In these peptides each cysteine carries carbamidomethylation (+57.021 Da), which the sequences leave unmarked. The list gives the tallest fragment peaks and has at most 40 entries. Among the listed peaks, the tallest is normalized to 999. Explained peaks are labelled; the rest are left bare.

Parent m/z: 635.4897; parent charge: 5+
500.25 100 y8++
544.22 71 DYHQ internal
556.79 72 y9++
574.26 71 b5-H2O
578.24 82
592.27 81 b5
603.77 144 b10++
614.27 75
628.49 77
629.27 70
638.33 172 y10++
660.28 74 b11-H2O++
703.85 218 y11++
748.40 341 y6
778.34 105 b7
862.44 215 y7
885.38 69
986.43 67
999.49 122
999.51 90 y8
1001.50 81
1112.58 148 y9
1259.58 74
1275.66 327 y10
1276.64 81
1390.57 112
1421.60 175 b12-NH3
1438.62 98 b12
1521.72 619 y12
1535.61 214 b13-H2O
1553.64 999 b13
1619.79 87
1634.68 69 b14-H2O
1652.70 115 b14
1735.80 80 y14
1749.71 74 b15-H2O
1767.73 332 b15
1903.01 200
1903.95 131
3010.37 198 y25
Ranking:
* YGKDQADYHQMTDVDMYIHNPNDFKK - 99%
Modifications: none
Formula: C139H201N37O45S2
Share of listed intensity explained: 80%
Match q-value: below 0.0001
Neutral mass: 3172.412 Da
Residues whose order the peaks leave open: G2-Q5, A6-D7, Y8-Q10, M11-T12, P21-K26

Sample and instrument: Taxonomy: Chryseobacterium nematophagum. The sample: material: culture supernatant (secreted proteins); time: overnight culture; extract: TCA precipitation. Peptides were generated by digestion with trypsin. Tandem mass spectra were obtained on timsTOF HT.